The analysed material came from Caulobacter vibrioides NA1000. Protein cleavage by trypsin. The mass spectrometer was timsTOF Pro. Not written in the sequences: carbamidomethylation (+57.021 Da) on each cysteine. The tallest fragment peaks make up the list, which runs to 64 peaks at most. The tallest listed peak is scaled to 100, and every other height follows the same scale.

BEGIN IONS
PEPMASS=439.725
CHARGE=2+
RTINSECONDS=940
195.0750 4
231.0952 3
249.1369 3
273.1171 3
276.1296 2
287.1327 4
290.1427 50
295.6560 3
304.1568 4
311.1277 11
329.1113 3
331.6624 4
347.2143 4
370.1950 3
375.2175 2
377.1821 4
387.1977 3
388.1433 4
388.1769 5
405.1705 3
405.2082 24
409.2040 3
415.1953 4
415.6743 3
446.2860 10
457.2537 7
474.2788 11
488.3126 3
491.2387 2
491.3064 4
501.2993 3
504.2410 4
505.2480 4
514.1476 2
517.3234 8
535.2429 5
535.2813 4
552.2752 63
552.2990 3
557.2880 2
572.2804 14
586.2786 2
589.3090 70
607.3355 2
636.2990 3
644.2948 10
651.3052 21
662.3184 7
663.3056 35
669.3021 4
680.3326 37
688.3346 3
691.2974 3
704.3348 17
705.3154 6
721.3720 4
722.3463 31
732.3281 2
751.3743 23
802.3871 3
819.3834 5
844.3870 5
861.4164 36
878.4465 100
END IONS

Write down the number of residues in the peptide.
Residue count: 7.

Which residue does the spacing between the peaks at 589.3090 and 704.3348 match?
Gap: 115.0258 | Match: aspartate (D) | Residue mass: 115.0269

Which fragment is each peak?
[(290.1427, "y2"), (405.1705, "y3"), (504.2410, "y4"), (651.3052, "y5"), (722.3463, "y6"), (375.2175, "b3"), (474.2788, "b4"), (589.3090, "b5"), (704.3348, "b6"), (273.1171, "y2-NH3"), (388.1433, "y3-NH3"), (705.3154, "y6-NH3"), (457.2537, "b4-NH3"), (572.2804, "b5-NH3"), (347.2143, "a3"), (446.2860, "a4"), (878.4465, "precursor")]

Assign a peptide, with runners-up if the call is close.
1. RAFVDDR, 0.99

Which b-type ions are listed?
b3, b4, b5 and b6.

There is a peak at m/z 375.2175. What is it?
At m/z 375.2175 the ion is b3, which denotes the first 3 residues (RAF), charge 1+.

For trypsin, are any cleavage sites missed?
Missed after R1; count 1.